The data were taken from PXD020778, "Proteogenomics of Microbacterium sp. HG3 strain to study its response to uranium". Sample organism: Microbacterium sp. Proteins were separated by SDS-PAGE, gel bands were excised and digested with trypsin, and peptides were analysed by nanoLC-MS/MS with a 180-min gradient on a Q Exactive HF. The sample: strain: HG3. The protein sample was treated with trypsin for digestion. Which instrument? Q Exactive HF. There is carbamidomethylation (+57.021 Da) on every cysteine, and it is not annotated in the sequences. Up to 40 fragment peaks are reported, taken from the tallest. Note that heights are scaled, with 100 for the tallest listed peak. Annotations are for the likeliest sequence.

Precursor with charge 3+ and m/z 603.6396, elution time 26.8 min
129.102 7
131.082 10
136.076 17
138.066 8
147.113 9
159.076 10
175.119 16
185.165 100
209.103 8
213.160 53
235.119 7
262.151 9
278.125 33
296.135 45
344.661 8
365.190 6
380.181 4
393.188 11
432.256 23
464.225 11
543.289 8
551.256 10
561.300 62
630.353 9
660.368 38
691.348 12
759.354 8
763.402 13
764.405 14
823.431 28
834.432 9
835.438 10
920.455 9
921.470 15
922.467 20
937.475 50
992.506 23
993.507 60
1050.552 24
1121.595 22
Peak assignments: [(131.082, "a2"), (136.076, "imm(Y)"), (159.076, "b2"), (175.119, "y1"), (209.103, "int(AH)"), (235.119, "int(HP)"), (262.151, "y2"), (278.125, "b3-H2O"), (296.135, "b3"), (344.661, "b7++"), (365.190, "a4"), (380.181, "b8++"), (393.188, "b4"), (432.256, "y4"), (464.225, "int(PSAHA)"), (543.289, "y5-H2O"), (551.256, "b6"), (561.300, "y5"), (660.368, "y6"), (759.354, "b8"), (823.431, "y7"), (920.455, "y8-NH3"), (937.475, "y8"), (1050.552, "y9"), (1121.595, "y10")]
Shortlist:
* SAHPSAHALNYVEAVSR [0.99]
Mods: none
Molecular formula: C78H121N25O25
Intensity explained: 57%
Backbone bonds with an ion: 13 of 16
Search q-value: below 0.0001
Neutral mass: 1807.897 Da